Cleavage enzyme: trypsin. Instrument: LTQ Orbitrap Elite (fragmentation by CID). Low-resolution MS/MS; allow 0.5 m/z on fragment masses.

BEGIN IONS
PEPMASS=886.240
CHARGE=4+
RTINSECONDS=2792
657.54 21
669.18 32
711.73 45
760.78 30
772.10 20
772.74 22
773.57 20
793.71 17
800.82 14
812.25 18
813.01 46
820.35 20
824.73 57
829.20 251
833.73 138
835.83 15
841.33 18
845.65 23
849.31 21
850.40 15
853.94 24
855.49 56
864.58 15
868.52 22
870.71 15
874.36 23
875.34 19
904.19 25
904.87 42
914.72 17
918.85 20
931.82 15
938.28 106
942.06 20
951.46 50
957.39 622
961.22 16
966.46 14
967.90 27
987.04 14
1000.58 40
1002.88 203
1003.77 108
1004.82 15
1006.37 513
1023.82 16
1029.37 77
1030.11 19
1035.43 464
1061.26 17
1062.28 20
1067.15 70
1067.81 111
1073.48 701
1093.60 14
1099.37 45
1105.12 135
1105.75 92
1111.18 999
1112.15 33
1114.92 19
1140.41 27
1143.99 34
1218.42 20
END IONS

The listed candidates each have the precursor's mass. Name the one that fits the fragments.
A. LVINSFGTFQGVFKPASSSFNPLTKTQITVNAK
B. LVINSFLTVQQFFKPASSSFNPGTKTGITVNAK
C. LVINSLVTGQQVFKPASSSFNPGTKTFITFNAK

(A)

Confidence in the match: almost certain
Peak annotations:
- 874.36: y8
- 1002.88: y19²⁺
- 1140.41: y21²⁺
- 938.28: y26³⁺
- 1006.37: y28³⁺
- 853.94: b16²⁺